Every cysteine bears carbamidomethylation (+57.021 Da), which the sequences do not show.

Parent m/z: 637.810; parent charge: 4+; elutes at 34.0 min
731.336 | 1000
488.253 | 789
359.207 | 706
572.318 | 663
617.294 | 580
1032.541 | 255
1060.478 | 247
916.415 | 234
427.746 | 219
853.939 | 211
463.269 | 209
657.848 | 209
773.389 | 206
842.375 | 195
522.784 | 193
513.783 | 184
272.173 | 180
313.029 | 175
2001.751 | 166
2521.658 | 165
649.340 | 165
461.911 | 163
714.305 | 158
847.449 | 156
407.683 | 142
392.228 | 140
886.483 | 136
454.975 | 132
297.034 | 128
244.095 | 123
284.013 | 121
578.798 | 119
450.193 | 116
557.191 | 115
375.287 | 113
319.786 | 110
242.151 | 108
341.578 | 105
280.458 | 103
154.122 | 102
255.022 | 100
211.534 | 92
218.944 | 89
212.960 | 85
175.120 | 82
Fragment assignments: 175.12 = y1 +R | 272.17 = y2 +P | 359.21 = y3 +S | 488.25 = y4 +E | 617.29 = y5 +E | 731.34 = y6 +N | 916.42 = y8 +GQ | 1060.48 = y10 +GS | 886.48 = b7 | 522.78 = b9++ +SA | 572.32 = b10++ +V | 657.85 = b12++ +GN | 773.39 = b15++ +SSG | 714.31 = y6-NH3 | 842.38 = y7-NH3 | 450.19 = y8-NH3++ | 513.78 = b9-H2O++ | 649.34 = b12-NH3++ | 244.10 = int(NE)
Best hit: KLREVMESAVGNSSGSGQNEESPR - 0.99
Formula: C101H170N34O41S
Calculated monoisotopic mass: 2547.1983 Da
Taxon: Homo sapiens
Observed mass: 2547.211 Da
Stretches of unproven order: K1-E7, S8-A9, G11-N12, G17-Q18

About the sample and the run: Origin (species): Homo sapiens. For digestion, trypsin was used. Acquired with HCD fragmentation.